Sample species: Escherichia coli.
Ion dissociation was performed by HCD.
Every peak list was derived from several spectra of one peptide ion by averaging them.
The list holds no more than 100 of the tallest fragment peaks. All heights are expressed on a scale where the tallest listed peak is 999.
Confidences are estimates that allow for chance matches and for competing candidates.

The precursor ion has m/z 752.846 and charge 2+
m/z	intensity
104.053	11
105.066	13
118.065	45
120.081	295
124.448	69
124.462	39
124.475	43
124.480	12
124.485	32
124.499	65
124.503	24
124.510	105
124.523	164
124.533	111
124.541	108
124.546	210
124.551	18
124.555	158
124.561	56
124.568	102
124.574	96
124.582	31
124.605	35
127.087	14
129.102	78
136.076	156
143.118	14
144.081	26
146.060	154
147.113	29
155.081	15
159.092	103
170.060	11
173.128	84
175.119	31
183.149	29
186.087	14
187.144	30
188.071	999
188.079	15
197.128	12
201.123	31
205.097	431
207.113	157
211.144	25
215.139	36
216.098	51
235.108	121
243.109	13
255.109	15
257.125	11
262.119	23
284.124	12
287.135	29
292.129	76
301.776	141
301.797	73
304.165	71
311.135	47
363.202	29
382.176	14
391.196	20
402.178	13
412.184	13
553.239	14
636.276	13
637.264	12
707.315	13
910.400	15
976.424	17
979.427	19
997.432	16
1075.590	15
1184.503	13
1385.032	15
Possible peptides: {"AYFNGTAGQSFGVW": "very strong, 99%"}
Modifications: none
Chemical formula: C71H93N17O20
Cleavages seen: 7 of 13
Protein: Glutamate synthase [NADPH] large chain (gltB, P09831)
Location: 1268-1281
Fragment matches: F immonium = 120.081, Y immonium = 136.076, W immonium = 159.092, y1 = 205.097, a2 = 207.113, b2 = 235.108, internal AGQ = 257.125, internal GTAG = 287.135, internal SFG = 292.129, y2 = 304.165, b3 = 382.176, internal SFGV = 391.196, b5 = 553.239, b6-H2O = 636.276, b6-NH3 = 637.264, b7-H2O = 707.315, b9 = 910.400, b10-H2O = 979.427, b10 = 997.432, b12-NH3 = 1184.503